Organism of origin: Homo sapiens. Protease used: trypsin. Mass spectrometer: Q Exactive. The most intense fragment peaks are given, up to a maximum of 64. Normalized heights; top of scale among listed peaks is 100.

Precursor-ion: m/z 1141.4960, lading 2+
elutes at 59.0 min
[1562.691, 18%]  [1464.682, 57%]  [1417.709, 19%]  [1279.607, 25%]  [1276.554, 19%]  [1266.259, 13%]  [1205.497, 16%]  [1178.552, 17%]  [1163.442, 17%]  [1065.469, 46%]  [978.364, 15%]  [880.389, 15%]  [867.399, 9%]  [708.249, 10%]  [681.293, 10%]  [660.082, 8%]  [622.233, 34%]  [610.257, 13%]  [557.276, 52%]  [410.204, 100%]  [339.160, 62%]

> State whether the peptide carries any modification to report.
Yes - cyclisation to pyroglutamate on the N-terminus and phosphorylation on S17.

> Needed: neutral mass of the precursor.
Neutral mass: 2280.977 Da; formula: (m/z − 1.00728) × 2.

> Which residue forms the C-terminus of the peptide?
Q, glutamine.

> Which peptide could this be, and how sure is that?
(-17.03)-QQVAFYGQTLGQAQAHS(+79.97)QEQ
Assignment confidence: 99%
Competing matches: nothing close

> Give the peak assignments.
708.249 -> y5; 978.364 -> y8; 1163.442 -> y10; 1276.554 -> y11; 1562.691 -> y14; 339.160 -> b3; 410.204 -> b4; 557.276 -> b5; 610.257 -> y5-H3PO4; 681.293 -> y6-H3PO4; 880.389 -> y8-H3PO4; 1065.469 -> y10-H3PO4; 1178.552 -> y11-H3PO4; 1279.607 -> y12-H3PO4; 1464.682 -> y14-H3PO4

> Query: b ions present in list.
b3, b4 and b5.

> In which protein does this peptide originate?
Far upstream element-binding protein 3 (FUBP3, Q96I24), residues 553 to 572.

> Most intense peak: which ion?
m/z 410.204 is identified as b4, representing the first 4 residues (QQVA), charge 1+.

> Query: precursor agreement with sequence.
The mass error is -1.2 ppm, as the calculated m/z is 1141.4973.